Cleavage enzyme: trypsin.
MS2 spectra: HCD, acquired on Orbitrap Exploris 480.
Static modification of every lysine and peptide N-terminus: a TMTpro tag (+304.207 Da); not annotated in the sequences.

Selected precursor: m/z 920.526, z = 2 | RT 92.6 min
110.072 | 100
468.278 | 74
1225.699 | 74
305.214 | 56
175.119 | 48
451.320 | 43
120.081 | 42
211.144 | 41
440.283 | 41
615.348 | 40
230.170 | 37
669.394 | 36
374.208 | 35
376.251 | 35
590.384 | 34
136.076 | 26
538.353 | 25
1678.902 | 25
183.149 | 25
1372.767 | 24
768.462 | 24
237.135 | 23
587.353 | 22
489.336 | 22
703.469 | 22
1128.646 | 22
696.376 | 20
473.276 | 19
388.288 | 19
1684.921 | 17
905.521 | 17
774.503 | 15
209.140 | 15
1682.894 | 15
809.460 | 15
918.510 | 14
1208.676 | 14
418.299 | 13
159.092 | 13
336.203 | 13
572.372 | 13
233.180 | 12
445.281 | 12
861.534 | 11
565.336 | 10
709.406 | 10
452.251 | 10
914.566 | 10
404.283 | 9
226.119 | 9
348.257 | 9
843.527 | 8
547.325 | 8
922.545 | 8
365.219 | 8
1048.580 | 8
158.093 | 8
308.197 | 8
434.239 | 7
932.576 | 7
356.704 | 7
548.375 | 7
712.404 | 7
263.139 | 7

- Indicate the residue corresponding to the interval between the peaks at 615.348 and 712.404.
  The separation is 97.056, consistent with proline (P) at residue mass 97.053.

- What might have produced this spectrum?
  YFPPLGSIMILER
Match confidence: 99%

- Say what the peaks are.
  175.119 y1; 918.510 y8; 1128.646 y10; 1225.699 y11; 1372.767 y12; 468.278 b1; 615.348 b2; 712.404 b3; 809.460 b4; 922.545 b5; 158.093 y1-NH3; 1208.676 y11-NH3; 1048.580 b7-H2O; 440.283 a1; 587.353 a2; 308.197 PPL internal; 365.219 PPLG internal; 452.251 PPLGS internal; 565.336 PPLGSI internal; 120.081 immonium F; 136.076 immonium Y; 305.214 intact tag